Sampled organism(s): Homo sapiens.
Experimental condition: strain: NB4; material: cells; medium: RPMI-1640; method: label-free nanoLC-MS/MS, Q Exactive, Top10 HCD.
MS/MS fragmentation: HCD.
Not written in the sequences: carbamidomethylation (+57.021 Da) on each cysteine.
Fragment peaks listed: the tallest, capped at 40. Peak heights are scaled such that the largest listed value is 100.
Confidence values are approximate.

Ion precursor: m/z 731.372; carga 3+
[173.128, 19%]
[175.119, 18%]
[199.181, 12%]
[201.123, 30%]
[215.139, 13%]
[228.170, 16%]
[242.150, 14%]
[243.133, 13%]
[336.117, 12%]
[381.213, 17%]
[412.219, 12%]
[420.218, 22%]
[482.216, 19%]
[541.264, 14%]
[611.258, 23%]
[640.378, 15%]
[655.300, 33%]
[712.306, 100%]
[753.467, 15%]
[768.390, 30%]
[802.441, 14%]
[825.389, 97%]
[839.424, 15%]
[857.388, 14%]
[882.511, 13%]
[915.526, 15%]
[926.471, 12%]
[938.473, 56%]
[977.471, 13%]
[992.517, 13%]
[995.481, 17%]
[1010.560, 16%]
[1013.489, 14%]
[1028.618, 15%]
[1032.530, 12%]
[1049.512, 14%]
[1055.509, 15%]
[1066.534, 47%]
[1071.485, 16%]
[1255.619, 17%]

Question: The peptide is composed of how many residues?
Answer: It contains 19 residues.

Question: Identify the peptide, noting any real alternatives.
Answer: PSQVENLASSLQLITECFR 99%

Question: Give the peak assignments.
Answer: 712.31 -> y5; 825.39 -> y6; 938.47 -> y7; 1066.53 -> y8; 655.30 -> b6; 201.12 -> int SL; 768.39 -> b7; 611.26 -> y4; 482.22 -> y3; 173.13 -> int SL-CO; 175.12 -> y1; 995.48 -> b10-H2O; 839.42 -> b8; 1013.49 -> b10; 242.15 -> int LQ; 1049.51 -> y8-NH3; 541.26 -> b5; 215.14 -> int IT; 412.22 -> b4